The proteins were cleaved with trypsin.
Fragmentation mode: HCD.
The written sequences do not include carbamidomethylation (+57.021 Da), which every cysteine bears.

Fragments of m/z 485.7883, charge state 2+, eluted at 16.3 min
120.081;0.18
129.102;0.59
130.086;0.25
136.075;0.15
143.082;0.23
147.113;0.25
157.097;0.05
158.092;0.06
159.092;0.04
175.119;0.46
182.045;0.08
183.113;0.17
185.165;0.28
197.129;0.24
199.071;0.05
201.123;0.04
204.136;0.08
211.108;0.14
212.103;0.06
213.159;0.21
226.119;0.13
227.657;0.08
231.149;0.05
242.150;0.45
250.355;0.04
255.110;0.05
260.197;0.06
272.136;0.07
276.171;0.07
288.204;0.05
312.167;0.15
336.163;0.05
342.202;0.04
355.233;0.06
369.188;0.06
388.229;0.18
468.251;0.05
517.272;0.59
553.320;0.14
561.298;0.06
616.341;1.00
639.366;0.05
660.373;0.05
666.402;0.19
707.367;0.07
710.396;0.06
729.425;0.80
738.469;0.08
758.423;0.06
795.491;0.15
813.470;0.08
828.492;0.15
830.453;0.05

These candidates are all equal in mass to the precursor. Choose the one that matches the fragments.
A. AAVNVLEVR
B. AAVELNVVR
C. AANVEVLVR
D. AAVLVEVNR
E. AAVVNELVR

Option D: AAVLVEVNR.

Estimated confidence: firm, 99%
Assignments: 175.119 = y1, 388.229 = y3, 517.272 = y4, 616.341 = y5, 729.425 = y6, 828.492 = y7, 143.082 = b2, 242.150 = b3, 355.233 = b4, 158.092 = y1-NH3, 272.136 = y2-NH3, 185.165 = int VL-CO, 213.159 = int VL, 342.202 = int LVE